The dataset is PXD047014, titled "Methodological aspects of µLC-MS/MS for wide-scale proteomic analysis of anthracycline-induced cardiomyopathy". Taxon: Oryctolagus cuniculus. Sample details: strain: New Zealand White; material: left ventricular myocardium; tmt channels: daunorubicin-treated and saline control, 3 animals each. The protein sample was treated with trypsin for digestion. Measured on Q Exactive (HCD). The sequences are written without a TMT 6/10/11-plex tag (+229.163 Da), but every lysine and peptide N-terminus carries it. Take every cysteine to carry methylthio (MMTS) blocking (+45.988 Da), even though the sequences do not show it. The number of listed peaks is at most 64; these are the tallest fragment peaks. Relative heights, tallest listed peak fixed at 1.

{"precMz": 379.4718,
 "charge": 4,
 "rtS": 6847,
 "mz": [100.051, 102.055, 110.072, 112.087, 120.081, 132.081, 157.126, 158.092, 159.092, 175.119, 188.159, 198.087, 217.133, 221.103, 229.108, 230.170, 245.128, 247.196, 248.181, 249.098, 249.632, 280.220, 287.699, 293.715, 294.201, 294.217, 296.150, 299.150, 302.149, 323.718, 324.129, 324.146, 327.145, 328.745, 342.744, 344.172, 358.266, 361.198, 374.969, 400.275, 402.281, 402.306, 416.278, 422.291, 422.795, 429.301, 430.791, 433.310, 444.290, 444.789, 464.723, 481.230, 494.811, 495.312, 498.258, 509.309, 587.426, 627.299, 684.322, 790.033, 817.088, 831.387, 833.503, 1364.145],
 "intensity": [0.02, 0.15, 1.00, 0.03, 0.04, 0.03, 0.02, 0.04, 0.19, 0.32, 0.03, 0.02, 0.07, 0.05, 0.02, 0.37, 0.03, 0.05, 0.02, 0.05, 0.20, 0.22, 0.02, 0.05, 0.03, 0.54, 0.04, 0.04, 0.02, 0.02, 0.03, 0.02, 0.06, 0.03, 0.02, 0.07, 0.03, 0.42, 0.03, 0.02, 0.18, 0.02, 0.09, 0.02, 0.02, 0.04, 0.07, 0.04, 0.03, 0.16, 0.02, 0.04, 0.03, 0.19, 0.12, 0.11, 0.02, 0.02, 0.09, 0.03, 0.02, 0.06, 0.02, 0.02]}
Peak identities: 102.055: Imm-E; 110.072: Imm-H; 112.087: Imm-R-NH3; 120.081: Imm-F; 158.092: y1-NH3; 159.092: Imm-W; 175.119: y1; 217.133: int(PF-CO); 230.170: intact tag; 245.128: int(PF); 249.632: y3++; 294.217: b1++; 296.150: int(HW-CO); 302.149: int(PFG); 324.129: int(GEH); 324.146: int(HW); 342.744: b2++; 344.172: y2-NH3; 361.198: y2; 374.969: p-H2O++++; 416.278: b3++; 444.789: b4++; 464.723: y7++; 481.230: y3-NH3; 498.258: y3; 509.309: b5++; 587.426: b1; 627.299: y4; 684.322: y5; 831.387: y6
Candidate peptides:
1. KPFGEHWR, probability 99%
PTMs: only the fixed ones | Molecular formula: C66[13C]8H109N17[15N]2O15 | Precursor error: +1.4 ppm | Explained intensity: 74% | Backbone bonds with an ion: 7 of 7 | From protein: Succinate dehydrogenase [ubiquinone] flavoprotein subunit, mitochondrial (SDHA, G1U7G6) | Protein's organism: Oryctolagus cuniculus | Observed mass: 1513.858 Da | Order not shown by the fragments: none